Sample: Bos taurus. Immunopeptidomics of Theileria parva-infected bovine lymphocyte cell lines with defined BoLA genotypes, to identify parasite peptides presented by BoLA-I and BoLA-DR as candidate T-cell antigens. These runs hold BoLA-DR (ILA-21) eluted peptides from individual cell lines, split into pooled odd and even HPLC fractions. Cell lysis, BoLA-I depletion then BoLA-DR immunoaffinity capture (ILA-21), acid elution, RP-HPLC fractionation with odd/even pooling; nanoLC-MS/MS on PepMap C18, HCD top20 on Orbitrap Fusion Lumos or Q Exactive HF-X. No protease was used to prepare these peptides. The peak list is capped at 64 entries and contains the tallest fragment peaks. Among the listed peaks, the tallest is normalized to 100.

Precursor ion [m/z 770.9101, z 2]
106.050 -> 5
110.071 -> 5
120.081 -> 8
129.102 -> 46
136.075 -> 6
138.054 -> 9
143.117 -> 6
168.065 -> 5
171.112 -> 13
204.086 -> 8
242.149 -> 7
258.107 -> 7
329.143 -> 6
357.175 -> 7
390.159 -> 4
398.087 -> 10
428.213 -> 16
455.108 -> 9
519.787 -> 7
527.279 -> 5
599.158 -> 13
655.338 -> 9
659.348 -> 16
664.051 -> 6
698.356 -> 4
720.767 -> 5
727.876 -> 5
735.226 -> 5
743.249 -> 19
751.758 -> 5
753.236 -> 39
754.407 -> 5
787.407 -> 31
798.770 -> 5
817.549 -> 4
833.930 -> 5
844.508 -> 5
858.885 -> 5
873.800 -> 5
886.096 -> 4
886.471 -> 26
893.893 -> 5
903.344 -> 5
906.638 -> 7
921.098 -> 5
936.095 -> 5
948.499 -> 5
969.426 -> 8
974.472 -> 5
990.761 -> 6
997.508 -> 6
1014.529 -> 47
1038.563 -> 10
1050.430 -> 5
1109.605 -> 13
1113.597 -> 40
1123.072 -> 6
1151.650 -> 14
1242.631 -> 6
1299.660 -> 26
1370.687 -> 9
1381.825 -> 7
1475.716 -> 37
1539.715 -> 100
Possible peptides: {"VAAGEVQVQRLQGDA": "very strong, 99%"}
Elemental formula: C64H109N21O23; Calculated mass: 1539.8005 Da; Explained intensity: 41%; Organism: Bos taurus
Marked peaks: 1014.529 is y9 | 1113.597 is y10 | 787.407 is y7 | 1299.660 is y12 | 886.471 is y8 | 428.213 is b5 | 659.348 is y6 | 1151.650 is b11 | 171.112 is b2 | 1038.563 is b10 | 655.338 is b7 | 1370.687 is y13 | 242.149 is b3 | 357.175 is int(EVQ) | 519.787 is b10 2+ | 258.107 is int(AGE) | 329.143 is int(AAGE) | 1242.631 is y11 | 143.117 is a2 | 997.508 is y9-NH3 | 527.279 is b6 | 754.407 is b8 | 390.159 is y4